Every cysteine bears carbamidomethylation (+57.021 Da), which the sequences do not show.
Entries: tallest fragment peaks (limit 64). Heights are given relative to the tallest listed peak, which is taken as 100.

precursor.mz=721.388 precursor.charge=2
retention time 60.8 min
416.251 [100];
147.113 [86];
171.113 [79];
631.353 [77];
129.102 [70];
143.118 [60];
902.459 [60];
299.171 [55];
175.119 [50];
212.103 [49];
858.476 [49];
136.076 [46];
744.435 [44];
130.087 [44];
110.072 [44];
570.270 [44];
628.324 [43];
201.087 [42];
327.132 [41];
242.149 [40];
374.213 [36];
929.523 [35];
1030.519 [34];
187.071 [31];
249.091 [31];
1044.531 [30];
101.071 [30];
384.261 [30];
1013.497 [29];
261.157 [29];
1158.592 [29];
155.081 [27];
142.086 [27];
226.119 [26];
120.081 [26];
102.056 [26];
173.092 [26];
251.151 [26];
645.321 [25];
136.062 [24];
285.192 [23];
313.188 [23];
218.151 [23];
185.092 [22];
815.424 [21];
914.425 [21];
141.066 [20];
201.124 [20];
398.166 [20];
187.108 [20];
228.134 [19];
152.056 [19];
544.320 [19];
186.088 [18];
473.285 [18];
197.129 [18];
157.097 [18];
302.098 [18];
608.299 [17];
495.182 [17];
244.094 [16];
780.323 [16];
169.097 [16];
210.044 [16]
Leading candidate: VAAGIQSAVNDPTAK
Probability: 99%
Mods: none; Chemical formula: C61H104N18O22; Calculated mass: 1440.7573 Da; Bonds covered: 10 of 14; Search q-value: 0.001; Protein match: NADH dehydrogenase [ubiquinone] 1 alpha subcomplex subunit 9, mitochondrial (nduf-9, Q9N3H3); Location: 261-275; Neutral mass: 1440.761 Da; Peptide ends: one end was not made by the enzyme
Peak labels:
416.251 [100] "y(4)";
147.113 [86] "y(1)";
171.113 [79] "b(2)";
631.353 [77] "unassigned";
129.102 [70] "y(1)-H2O";
143.118 [60] "a(2)";
902.459 [60] "y(9)";
299.171 [55] "b(4)";
175.119 [50] "unassigned";
212.103 [49] "unassigned";
858.476 [49] "unassigned";
136.076 [46] "unassigned";
744.435 [44] "unassigned";
130.087 [44] "y(1)-NH3";
110.072 [44] "unassigned";
570.270 [44] "unassigned";
628.324 [43] "unassigned";
201.087 [42] "unassigned";
327.132 [41] "int NDP";
242.149 [40] "b(3)";
374.213 [36] "unassigned";
929.523 [35] "unassigned";
1030.519 [34] "y(10)";
187.071 [31] "unassigned";
249.091 [31] "unassigned";
1044.531 [30] "unassigned";
101.071 [30] "imm(Q)";
384.261 [30] "unassigned";
1013.497 [29] "y(10)-NH3";
261.157 [29] "unassigned";
1158.592 [29] "unassigned";
155.081 [27] "unassigned";
142.086 [27] "unassigned";
226.119 [26] "unassigned";
120.081 [26] "unassigned";
102.056 [26] "unassigned";
173.092 [26] "unassigned";
251.151 [26] "unassigned";
645.321 [25] "y(6)";
136.062 [24] "unassigned";
285.192 [23] "unassigned";
313.188 [23] "int AAGI";
218.151 [23] "y(2)";
185.092 [22] "unassigned";
815.424 [21] "y(8)";
914.425 [21] "unassigned";
141.066 [20] "unassigned";
201.124 [20] "y(2)-NH3";
398.166 [20] "unassigned";
187.108 [20] "unassigned";
228.134 [19] "unassigned";
152.056 [19] "unassigned";
544.320 [19] "unassigned";
186.088 [18] "unassigned";
473.285 [18] "unassigned";
197.129 [18] "unassigned";
157.097 [18] "unassigned";
302.098 [18] "unassigned";
608.299 [17] "unassigned";
495.182 [17] "unassigned";
244.094 [16] "unassigned";
780.323 [16] "unassigned";
169.097 [16] "unassigned";
210.044 [16] "unassigned"

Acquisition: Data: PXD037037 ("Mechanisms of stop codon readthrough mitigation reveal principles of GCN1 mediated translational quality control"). Species in the dataset: Caenorhabditis elegans and Homo sapiens. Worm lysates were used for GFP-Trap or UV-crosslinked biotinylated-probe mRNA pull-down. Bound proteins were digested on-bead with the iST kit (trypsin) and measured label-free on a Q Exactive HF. Proteins were proteolysed with trypsin. Precursors were fragmented using HCD; instrument: Q Exactive HF.